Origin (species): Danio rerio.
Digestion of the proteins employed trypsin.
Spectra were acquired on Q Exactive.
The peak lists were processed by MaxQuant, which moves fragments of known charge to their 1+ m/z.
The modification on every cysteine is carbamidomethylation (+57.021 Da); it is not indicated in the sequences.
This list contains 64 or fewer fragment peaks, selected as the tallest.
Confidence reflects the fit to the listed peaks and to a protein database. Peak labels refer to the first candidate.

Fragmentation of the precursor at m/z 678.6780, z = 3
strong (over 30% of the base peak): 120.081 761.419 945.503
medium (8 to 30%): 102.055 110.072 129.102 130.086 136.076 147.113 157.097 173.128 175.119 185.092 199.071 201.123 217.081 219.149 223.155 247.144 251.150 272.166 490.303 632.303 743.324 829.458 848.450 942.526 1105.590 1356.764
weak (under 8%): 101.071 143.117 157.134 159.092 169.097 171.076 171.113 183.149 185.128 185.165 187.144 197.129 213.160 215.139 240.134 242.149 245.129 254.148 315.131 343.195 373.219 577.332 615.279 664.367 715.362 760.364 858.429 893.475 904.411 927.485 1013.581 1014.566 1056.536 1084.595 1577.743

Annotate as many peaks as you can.
147.113 (y1); 197.129 (y3 2+); 490.303 (y4); 577.332 (y5); 664.367 (y6); 761.419 (y7); 848.450 (y8); 945.503 (y9); 247.144 (b2); 632.303 (b6); 760.364 (b8); 129.102 (y1-H2O); 130.086 (y1-NH3); 927.485 (y9-H2O); 1056.536 (y10-H2O); 615.279 (b6-NH3); 219.149 (a2); 143.117 (internal-GI-CO); 157.097 (internal-PS-CO); 171.113 (internal-GI); 173.128 (internal-IS-CO); 185.092 (internal-PS); 199.071 (internal-SE-H2O); 201.123 (internal-IS); 217.081 (internal-SE); 242.149 (internal-AGI); 245.129 (internal-PF); 315.131 (internal-AEN); 102.055 (imm. E); 120.081 (imm. F)

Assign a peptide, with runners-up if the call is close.
VFAENAAGISEPSPSSPFVK - 0.99

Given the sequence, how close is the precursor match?
m/z (calc) = 678.6775; error = +0.8 ppm.

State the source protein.
Titin isoform X1 (ttn.1, A0AC58GHJ4), residues 16052 to 16071.

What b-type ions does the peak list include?
b2, b6 and b8.

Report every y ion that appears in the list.
y1, y3, y4, y5, y6, y7, y8 and y9.